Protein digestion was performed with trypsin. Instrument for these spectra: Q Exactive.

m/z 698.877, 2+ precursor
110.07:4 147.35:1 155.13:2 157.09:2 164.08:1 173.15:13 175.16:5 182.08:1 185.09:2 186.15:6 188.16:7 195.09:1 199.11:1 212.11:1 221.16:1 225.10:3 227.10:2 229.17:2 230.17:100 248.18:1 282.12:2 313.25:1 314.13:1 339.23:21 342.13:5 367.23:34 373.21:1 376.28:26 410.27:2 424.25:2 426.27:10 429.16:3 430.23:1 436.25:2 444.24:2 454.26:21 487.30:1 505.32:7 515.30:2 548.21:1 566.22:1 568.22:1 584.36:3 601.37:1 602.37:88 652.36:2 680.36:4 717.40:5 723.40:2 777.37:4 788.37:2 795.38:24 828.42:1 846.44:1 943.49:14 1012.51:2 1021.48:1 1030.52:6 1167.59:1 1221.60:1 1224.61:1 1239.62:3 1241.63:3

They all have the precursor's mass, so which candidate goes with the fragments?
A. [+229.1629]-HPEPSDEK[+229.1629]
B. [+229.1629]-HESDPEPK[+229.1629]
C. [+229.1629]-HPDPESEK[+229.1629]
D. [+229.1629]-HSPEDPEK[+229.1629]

D

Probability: 0.99
Interpreted peaks: immonium H at 110.07 | int(SP) at 185.09 | int(PE-CO) at 199.11 | int(PE) at 227.10 | intact tag at 230.17 | int(SPE) at 314.13 | a1+ at 339.23 | int(PED) at 342.13 | b1+ at 367.23 | y1+ at 376.28 | a2+ at 426.27 | int(SPED) at 429.16 | b2-H2O+ at 436.25 | b2+ at 454.26 | y2-H2O+ at 487.30 | y2+ at 505.32 | int(PEDPE) at 568.22 | y3-H2O+ at 584.36 | y3+ at 602.37 | a4+ at 652.36 | b4+ at 680.36 | y4+ at 717.40 | b5-H2O+ at 777.37 | b5+ at 795.38 | y5+ at 846.44 | y6+ at 943.49 | y7-H2O+ at 1012.51 | b7+ at 1021.48 | y7+ at 1030.52